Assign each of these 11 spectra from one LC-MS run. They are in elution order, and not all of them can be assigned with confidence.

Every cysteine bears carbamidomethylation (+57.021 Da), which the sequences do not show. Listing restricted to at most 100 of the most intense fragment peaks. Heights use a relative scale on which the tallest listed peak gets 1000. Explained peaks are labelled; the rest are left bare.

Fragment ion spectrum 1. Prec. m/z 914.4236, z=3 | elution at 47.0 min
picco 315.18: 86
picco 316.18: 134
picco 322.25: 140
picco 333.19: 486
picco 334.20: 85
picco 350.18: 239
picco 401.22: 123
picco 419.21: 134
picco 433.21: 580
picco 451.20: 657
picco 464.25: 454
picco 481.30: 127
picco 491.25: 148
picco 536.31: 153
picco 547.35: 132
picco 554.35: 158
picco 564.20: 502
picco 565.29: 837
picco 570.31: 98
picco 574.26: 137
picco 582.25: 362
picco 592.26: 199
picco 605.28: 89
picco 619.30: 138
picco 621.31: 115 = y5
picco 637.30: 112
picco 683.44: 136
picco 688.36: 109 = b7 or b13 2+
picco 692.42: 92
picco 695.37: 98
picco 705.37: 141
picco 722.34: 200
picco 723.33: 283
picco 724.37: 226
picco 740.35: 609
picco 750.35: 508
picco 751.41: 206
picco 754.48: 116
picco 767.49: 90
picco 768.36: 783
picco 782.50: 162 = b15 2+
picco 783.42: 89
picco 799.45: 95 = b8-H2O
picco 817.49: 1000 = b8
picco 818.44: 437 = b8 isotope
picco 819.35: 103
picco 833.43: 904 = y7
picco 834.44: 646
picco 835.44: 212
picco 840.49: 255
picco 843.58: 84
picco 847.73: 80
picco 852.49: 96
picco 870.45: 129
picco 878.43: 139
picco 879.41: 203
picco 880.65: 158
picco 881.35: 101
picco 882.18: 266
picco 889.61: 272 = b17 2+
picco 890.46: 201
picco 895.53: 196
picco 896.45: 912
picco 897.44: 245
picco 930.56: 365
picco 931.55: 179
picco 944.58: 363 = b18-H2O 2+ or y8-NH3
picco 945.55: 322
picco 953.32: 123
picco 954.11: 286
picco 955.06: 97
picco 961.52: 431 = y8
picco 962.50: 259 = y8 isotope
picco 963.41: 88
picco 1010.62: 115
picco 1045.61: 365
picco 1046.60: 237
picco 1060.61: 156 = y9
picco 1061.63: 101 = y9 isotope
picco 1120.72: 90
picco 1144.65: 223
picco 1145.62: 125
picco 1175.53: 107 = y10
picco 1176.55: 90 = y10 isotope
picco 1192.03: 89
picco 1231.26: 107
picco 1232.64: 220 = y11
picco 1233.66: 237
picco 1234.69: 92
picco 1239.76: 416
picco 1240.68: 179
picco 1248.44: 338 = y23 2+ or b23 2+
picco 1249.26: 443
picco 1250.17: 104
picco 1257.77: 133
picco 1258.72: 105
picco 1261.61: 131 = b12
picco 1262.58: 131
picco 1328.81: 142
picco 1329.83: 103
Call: DKNAAGMETDEVNMGDVQPDYTIPK via the M+3 peak [favoured, 70%]; else DKNAAGMETDEVN(deam)MGDVQPDYTIPK via the M+2 peak [outside chance, 10%]; else DKN(deam)AAGMETDEVNMGDVQPDYTIPK via the M+2 peak [outside chance, 5%]
Organism: Chlamydomonas reinhardtii

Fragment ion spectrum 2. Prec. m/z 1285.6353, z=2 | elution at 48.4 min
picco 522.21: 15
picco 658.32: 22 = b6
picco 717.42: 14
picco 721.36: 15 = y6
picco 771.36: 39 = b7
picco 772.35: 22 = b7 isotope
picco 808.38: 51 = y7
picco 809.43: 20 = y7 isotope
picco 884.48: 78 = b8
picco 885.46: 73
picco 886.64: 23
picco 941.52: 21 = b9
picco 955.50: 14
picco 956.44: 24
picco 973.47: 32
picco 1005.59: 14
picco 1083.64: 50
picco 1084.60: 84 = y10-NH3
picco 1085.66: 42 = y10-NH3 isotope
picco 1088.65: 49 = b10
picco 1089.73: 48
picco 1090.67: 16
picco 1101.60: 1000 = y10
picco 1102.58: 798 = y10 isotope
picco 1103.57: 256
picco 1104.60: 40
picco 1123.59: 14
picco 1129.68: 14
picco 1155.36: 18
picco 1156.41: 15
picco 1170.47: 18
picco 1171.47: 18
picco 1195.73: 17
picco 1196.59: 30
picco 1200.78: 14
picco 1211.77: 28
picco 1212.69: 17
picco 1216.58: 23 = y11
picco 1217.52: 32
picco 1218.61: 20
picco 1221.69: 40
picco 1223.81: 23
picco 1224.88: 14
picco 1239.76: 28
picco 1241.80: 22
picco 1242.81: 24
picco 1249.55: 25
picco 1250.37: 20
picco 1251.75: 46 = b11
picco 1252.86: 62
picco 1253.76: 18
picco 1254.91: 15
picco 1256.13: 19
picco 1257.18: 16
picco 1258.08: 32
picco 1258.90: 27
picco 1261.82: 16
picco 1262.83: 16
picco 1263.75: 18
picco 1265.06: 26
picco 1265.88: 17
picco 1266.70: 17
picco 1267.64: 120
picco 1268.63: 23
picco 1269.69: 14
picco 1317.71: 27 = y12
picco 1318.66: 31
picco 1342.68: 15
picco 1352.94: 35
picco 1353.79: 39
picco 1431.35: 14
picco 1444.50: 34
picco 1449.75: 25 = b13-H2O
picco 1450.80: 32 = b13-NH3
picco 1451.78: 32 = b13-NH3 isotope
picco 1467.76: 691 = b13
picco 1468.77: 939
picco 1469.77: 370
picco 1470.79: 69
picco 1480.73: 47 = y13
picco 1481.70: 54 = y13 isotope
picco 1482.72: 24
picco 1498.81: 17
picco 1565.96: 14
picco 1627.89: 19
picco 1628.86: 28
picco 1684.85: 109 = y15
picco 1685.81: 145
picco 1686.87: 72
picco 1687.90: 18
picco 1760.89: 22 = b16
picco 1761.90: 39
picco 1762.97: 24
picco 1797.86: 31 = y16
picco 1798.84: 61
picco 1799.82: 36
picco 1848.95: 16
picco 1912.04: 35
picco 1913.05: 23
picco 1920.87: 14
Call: KGAQCIIIGFYTDPPVSAQTCNK via the M+2 peak [probable, 90%]; else KGAQCIIIGFYTDPPVSAQ(deam)TCNK via the M+1 peak [outside chance, 5%]
Molecular formula: C112H178N30O35S2; Cleavages seen: 10 of 22; Organism: Chlamydomonas reinhardtii

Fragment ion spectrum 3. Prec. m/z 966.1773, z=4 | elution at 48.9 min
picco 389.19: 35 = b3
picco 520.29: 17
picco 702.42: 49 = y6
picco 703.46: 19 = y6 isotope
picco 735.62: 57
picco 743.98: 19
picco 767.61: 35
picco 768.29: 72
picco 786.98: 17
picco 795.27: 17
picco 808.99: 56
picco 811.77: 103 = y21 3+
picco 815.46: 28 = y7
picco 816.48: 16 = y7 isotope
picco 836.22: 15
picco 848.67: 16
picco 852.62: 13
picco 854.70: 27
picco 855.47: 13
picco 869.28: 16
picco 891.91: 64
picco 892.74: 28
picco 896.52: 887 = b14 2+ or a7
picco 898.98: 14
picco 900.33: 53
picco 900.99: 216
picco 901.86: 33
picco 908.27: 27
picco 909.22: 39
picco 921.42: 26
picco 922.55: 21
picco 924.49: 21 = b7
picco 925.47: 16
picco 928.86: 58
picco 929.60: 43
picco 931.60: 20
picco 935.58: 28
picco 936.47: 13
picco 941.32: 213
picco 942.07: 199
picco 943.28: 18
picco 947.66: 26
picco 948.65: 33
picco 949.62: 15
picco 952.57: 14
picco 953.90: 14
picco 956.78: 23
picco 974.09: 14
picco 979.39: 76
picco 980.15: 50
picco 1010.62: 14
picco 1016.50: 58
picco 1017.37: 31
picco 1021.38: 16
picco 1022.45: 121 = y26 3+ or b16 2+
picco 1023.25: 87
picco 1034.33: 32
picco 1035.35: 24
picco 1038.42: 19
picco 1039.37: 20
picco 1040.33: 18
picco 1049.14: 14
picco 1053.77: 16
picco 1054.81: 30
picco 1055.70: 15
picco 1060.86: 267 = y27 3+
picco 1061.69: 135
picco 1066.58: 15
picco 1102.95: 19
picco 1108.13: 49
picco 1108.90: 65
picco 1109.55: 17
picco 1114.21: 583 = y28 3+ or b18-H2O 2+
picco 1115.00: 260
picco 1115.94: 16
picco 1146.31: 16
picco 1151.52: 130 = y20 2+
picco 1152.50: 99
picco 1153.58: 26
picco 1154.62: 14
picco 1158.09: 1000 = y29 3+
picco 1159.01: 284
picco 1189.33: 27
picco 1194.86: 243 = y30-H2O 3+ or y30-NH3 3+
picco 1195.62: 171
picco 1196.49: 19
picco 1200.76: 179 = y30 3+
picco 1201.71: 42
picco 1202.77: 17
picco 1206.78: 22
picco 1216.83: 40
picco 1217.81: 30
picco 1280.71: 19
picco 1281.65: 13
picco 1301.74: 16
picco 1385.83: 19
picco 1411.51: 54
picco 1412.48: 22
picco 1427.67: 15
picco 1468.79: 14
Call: FLQMCDENPYEMPHHDEAQ(deam)WFSGGHLGTQIQR via the M+2 peak [uncertain, 60%]; else FLQMCDENPYEMPHHDEAQWFSGGHLGTQIQ(deam)R via the M+2 peak [outside chance, 10%]; else FLQMCDENPYEMPHHDEAQWFSGGHLGTQ(deam)IQR via the M+2 peak [outside chance, 10%]; else FLQMCDENPYEMPHHDEAQWFSGGHLGTQIQR via the M+3 peak [outside chance, 5%]; else something unlisted [outside chance, 15%]
Organism: Chlamydomonas reinhardtii

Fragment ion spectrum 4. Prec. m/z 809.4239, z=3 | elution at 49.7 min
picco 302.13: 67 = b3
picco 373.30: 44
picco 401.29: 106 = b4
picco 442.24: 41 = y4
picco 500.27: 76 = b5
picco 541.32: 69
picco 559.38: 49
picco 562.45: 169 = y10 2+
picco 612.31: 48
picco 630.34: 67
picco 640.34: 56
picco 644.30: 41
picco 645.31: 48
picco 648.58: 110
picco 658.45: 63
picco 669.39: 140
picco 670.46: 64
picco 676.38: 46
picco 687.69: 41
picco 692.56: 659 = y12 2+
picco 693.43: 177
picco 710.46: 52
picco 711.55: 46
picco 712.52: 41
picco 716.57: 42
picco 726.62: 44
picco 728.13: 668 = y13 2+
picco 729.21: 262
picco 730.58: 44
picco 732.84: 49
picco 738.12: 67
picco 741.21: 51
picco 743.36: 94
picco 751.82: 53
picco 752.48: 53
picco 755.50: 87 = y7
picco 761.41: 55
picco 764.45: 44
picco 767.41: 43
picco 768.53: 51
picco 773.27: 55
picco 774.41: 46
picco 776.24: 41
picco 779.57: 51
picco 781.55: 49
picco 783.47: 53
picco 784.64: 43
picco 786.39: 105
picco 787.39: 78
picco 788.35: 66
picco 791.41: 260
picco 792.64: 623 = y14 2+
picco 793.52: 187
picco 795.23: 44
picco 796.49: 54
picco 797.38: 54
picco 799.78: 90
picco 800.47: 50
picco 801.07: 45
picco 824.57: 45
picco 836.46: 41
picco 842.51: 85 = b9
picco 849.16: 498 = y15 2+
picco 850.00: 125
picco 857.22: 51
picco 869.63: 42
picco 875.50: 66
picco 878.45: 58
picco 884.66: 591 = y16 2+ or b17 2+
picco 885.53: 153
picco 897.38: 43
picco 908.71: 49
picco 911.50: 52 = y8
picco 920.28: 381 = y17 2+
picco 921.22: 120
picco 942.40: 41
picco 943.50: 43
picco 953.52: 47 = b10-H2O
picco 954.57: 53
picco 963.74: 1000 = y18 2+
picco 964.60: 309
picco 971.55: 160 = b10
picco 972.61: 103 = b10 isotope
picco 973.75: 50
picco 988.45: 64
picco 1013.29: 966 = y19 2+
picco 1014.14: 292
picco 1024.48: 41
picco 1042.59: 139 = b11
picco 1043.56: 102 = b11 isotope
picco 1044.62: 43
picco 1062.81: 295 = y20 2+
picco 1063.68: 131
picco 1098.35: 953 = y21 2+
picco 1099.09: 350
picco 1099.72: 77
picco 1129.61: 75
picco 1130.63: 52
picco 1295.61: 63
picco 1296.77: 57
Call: VMAVVSAALEAPYPDRPSEGPLR via the M+1 peak [secure, 99%]
Molecular formula: C107H173N29O33S; Cleavages seen: 13 of 22; Organism: Chlamydomonas reinhardtii

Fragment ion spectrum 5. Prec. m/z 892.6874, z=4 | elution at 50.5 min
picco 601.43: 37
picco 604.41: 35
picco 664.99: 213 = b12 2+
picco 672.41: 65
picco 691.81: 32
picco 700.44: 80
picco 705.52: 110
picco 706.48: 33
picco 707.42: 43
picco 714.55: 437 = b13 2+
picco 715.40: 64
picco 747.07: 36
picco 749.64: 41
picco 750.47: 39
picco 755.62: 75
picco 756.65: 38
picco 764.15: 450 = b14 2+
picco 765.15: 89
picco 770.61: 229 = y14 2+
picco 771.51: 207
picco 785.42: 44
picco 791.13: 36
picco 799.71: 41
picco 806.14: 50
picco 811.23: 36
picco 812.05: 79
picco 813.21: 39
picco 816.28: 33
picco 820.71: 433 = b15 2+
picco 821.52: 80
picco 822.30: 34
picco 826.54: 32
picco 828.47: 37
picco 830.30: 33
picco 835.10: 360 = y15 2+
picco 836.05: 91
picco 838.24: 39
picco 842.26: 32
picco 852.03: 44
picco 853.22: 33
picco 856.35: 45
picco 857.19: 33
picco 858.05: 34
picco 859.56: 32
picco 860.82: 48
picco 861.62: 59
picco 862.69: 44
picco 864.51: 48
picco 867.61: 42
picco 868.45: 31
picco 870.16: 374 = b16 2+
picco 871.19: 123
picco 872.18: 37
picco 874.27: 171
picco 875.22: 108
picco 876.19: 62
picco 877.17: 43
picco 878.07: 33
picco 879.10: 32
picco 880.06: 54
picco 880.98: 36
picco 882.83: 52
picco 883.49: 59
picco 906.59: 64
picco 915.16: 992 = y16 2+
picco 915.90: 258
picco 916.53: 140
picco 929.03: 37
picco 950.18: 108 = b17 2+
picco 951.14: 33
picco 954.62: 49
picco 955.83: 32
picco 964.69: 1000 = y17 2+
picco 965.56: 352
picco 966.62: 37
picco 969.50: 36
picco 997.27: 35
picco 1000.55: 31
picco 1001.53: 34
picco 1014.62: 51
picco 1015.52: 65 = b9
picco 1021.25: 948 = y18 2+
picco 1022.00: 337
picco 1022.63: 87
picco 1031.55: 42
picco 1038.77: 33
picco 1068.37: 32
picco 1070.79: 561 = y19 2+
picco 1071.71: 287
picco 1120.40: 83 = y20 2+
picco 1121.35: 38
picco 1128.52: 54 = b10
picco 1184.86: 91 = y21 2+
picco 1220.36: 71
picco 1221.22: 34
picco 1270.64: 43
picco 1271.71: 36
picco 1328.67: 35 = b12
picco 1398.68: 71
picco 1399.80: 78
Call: KAVQESENEIAEVVIVCEPEQASLM(ox)MGGLHPR via the M+1 peak [uncertain, 50%]; else KAVQESENEIAEVVIVCEPEQASLMM(ox)GGLHPR via the M+1 peak [outside chance, 35%]
Organism: Chlamydomonas reinhardtii

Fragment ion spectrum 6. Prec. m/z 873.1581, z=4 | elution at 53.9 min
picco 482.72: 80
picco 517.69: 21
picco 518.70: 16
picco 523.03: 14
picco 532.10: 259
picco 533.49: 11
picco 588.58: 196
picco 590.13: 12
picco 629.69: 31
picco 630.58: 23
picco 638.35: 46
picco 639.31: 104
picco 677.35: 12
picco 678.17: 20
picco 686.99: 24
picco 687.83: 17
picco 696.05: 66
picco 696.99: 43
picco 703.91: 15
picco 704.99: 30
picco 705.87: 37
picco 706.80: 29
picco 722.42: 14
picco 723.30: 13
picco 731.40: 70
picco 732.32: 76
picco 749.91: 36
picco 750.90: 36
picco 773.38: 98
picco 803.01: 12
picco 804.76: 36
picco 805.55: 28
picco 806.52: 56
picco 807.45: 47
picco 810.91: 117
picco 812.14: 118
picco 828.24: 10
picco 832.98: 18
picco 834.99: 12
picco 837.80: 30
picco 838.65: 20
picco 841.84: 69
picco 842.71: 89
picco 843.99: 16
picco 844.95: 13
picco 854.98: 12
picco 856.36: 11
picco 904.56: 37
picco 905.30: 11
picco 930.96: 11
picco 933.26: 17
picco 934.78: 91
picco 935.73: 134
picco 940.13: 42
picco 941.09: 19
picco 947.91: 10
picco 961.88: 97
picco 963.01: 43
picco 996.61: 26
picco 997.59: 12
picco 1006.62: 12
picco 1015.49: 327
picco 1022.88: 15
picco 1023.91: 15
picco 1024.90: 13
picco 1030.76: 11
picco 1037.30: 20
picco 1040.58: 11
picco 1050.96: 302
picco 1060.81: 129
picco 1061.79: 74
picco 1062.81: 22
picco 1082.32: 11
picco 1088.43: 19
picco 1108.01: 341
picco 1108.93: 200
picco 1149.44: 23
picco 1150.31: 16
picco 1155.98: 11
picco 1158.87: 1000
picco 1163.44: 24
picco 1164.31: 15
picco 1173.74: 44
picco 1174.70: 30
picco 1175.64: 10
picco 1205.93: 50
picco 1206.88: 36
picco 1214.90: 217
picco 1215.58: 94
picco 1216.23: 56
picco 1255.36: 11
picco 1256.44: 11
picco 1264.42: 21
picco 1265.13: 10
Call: unidentified

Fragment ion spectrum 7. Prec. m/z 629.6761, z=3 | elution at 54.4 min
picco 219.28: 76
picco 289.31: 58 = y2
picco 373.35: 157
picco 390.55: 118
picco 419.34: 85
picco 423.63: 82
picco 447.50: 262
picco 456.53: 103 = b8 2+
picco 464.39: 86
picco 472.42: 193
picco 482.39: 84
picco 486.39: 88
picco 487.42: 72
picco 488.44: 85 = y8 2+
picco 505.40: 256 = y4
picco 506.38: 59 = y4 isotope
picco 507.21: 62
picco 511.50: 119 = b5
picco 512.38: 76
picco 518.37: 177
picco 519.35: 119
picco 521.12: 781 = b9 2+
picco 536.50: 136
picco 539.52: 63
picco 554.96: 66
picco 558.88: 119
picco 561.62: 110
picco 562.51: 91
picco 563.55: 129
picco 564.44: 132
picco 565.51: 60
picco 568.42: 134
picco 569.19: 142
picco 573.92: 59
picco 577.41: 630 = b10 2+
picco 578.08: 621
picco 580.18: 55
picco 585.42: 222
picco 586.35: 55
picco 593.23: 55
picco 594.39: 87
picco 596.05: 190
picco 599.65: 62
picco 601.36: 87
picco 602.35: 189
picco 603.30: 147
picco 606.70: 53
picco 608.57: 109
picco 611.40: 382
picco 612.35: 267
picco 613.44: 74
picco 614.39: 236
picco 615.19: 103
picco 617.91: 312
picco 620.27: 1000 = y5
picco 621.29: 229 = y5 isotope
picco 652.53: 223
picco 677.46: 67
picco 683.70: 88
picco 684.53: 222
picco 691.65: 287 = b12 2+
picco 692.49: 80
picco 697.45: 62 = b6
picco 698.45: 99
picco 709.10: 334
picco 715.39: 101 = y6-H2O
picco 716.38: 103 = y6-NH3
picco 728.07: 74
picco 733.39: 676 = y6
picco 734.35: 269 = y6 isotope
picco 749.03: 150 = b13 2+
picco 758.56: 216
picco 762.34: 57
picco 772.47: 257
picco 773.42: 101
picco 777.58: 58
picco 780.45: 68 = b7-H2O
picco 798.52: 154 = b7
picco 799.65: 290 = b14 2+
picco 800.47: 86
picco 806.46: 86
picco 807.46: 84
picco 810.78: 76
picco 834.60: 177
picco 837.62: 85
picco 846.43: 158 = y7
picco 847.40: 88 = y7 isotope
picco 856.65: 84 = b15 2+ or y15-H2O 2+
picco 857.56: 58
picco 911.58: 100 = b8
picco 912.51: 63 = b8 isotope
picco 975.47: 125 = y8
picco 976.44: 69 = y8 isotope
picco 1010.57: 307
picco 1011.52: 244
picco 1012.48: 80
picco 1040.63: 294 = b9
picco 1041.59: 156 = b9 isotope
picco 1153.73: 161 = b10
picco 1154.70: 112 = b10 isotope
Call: RGALIWTIELIDDTNR via the M+1 peak [secure, 99%]
Molecular formula: C83H136N24O26; Cleavages seen: 10 of 15; Organism: Chlamydomonas reinhardtii

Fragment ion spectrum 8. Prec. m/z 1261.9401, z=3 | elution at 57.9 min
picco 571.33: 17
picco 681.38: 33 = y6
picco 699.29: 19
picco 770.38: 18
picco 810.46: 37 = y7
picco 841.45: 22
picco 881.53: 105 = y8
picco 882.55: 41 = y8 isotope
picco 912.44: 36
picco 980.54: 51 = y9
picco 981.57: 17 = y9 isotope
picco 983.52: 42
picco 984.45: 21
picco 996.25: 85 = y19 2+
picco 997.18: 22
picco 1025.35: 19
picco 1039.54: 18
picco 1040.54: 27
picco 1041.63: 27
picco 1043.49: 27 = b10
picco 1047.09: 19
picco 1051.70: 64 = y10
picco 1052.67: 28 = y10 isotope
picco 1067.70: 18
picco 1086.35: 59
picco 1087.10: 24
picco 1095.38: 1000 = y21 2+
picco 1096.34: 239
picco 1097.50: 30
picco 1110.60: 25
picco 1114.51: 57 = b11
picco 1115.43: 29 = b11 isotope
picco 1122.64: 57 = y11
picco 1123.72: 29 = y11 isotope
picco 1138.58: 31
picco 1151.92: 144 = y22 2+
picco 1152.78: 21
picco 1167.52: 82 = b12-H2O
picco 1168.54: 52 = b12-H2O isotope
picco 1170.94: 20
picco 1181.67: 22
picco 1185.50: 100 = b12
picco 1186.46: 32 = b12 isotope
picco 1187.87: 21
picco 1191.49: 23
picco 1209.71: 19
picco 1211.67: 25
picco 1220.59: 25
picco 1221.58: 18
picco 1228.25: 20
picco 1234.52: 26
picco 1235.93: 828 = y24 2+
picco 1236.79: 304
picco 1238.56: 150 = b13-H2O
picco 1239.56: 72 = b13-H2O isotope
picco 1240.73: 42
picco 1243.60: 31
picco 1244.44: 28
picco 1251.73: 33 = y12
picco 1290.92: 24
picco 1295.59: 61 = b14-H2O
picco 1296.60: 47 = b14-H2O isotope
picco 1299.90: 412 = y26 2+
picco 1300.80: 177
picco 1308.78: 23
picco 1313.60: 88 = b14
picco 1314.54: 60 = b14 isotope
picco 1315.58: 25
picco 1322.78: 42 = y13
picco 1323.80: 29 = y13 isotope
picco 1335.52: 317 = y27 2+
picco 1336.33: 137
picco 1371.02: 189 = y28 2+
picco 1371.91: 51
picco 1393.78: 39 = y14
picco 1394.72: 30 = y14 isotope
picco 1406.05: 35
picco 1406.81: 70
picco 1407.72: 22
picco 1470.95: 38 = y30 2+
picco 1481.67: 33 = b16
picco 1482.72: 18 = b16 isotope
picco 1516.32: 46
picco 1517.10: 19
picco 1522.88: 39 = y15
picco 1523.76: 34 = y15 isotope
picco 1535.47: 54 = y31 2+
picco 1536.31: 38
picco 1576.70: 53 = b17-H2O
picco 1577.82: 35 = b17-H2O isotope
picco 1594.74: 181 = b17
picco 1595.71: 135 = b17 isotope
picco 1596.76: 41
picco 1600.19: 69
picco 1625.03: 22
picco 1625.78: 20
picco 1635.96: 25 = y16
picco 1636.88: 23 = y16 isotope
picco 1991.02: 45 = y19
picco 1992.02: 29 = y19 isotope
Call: GSEPDVEEEAAAAGPAIPTPEEIEAAEAAVAEQAAHVR via the M+1 peak [secure, 99%]
Molecular formula: C160H252N44O62; Cleavages seen: 20 of 37; Organism: Chlamydomonas reinhardtii

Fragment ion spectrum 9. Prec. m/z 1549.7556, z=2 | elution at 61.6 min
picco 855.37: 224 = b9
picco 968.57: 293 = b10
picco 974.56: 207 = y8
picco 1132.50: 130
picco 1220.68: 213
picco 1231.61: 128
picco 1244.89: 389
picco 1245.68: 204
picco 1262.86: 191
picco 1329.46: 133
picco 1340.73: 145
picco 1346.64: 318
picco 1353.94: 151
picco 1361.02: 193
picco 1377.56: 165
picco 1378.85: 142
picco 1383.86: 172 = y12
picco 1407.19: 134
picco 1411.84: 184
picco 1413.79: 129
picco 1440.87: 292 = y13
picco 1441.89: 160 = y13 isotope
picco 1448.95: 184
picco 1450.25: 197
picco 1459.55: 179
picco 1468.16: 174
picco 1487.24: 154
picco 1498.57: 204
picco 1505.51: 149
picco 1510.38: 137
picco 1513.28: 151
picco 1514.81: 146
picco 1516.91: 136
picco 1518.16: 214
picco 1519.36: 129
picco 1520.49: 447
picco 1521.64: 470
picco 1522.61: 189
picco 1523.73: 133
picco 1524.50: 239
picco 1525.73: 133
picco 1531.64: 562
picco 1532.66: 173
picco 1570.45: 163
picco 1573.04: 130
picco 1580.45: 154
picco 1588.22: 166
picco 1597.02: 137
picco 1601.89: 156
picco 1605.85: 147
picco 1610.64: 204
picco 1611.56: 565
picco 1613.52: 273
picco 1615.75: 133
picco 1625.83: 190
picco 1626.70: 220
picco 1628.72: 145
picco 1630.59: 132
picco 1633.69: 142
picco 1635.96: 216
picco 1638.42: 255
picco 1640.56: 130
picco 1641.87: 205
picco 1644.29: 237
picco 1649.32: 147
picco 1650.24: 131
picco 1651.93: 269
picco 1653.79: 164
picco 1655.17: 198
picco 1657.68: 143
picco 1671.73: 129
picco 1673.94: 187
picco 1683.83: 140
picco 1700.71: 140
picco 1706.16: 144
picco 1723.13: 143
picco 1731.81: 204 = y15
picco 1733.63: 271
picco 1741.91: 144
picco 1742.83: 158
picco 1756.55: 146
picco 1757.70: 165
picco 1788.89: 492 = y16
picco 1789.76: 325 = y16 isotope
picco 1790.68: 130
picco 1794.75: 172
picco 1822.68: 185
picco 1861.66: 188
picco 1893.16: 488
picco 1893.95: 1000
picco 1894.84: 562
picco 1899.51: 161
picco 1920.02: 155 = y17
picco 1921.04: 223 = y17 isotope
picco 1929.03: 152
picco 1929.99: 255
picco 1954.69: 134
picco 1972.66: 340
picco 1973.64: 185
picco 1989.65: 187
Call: AEAAEAAQLIPLMGCMGPQALWQLGDEAR via the M+1 peak [outside chance, 35%]; else something unlisted [favoured, 65%]

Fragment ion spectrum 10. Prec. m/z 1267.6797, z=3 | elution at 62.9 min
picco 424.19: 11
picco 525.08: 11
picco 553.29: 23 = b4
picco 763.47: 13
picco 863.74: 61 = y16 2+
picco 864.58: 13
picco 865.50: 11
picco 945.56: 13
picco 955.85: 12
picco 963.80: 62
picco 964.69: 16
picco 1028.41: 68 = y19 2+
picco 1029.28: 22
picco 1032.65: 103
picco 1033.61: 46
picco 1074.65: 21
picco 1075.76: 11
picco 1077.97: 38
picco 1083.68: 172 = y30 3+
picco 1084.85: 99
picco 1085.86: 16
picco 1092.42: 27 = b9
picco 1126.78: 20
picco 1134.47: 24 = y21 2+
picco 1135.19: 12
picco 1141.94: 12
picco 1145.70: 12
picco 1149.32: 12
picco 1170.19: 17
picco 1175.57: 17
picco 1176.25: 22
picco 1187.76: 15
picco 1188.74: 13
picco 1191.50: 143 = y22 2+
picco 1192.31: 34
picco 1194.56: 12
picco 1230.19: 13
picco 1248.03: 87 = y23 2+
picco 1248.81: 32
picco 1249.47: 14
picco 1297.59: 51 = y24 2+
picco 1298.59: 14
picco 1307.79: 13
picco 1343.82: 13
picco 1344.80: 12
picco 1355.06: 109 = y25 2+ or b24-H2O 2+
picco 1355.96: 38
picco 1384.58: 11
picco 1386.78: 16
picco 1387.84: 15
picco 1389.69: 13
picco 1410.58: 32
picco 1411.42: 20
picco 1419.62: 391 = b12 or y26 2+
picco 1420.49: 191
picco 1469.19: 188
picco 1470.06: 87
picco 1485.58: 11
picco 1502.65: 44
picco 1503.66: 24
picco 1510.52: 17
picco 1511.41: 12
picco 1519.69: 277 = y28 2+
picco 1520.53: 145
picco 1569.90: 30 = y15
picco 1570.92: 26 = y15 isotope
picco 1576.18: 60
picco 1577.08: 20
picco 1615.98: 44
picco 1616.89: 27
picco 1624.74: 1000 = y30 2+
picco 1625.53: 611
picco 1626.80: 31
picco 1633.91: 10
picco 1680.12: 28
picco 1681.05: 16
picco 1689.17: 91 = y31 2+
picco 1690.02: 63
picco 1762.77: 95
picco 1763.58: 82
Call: LYFEPITVEDVLN(deam)VIEAERPEGVIVQFGGQTPLK [favoured, 80%]; else something unlisted [outside chance, 20%]

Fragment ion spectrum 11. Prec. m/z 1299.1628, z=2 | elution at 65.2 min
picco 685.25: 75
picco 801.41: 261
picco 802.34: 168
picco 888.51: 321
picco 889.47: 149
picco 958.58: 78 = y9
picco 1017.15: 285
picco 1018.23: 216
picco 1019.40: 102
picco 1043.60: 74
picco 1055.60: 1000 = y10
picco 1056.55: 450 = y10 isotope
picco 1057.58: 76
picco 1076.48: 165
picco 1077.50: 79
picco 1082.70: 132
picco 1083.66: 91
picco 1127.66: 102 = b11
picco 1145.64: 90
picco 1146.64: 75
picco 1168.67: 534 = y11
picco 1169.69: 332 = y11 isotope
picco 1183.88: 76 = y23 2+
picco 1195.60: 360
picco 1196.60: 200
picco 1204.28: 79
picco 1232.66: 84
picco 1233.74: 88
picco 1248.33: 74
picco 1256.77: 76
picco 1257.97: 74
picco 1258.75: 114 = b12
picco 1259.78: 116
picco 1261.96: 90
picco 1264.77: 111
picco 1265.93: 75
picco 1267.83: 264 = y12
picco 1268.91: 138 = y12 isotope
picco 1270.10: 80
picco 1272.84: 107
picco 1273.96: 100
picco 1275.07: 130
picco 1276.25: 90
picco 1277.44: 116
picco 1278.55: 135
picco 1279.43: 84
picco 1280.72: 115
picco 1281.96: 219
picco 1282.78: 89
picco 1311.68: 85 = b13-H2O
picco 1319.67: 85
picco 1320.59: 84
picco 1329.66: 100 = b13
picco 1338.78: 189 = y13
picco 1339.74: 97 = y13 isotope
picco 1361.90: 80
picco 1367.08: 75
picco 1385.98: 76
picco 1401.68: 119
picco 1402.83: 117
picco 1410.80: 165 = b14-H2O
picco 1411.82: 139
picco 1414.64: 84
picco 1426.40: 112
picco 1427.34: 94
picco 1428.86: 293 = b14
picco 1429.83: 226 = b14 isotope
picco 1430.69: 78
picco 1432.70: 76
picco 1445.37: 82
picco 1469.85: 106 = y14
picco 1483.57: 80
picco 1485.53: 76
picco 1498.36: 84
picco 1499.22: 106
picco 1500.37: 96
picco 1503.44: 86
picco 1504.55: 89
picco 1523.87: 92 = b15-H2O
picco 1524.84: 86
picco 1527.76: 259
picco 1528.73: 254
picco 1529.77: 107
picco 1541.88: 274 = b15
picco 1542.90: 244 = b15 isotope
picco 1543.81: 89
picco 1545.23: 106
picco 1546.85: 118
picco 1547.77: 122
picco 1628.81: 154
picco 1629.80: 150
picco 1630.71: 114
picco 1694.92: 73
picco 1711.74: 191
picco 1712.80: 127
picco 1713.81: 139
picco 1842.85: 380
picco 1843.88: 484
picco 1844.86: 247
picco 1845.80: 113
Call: ETAAQLLSEALMAVLPGLDANDEPK via the M+1 peak [probable, 90%]
Molecular formula: C112H186N28O40S; Cleavages seen: 7 of 24; Organism: Chlamydomonas reinhardtii

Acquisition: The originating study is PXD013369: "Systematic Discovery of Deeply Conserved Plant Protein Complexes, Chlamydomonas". The sample under study is from Chlamydomonas reinhardtii. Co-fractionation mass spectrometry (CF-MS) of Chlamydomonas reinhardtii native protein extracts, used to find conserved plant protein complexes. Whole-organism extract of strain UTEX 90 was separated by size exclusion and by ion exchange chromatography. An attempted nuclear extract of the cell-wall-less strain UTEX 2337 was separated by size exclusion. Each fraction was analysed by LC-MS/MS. Sample details: run type: fraction series; material: whole cells; fraction: 50. The enzyme used for digestion was trypsin. Tandem mass spectra were obtained by CID. Low-resolution MS/MS; allow 0.5 m/z on fragment masses.